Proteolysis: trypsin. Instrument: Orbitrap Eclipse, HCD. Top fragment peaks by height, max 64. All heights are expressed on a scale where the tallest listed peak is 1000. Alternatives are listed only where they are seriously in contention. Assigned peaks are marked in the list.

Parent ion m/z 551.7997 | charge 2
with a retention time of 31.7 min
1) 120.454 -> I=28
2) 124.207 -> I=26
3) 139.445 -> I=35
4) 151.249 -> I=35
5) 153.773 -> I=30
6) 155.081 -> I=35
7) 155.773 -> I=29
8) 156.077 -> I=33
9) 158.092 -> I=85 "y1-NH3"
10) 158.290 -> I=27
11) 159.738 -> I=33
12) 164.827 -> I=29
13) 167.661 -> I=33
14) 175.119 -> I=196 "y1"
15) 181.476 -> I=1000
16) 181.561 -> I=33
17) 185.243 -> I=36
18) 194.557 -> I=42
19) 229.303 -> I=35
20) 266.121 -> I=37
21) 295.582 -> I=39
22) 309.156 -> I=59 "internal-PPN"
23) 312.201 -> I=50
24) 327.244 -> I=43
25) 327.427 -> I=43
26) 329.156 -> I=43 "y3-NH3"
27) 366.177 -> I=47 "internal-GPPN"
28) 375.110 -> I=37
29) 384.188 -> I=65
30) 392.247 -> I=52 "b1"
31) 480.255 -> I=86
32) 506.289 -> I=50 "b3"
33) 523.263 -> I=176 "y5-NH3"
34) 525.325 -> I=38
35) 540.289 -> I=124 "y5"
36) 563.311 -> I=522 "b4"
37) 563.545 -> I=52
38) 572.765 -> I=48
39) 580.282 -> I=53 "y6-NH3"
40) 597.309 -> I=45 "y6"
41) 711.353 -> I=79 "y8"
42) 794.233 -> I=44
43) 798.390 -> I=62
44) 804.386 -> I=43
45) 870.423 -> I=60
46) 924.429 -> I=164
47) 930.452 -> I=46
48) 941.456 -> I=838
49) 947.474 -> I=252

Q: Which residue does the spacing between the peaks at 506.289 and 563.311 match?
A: Peak-to-peak difference 57.022; matches glycine (G), residue mass 57.021.

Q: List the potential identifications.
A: [+304.2071]-SGGGPPNGR
Est. probability: 0.95
Next best: none in contention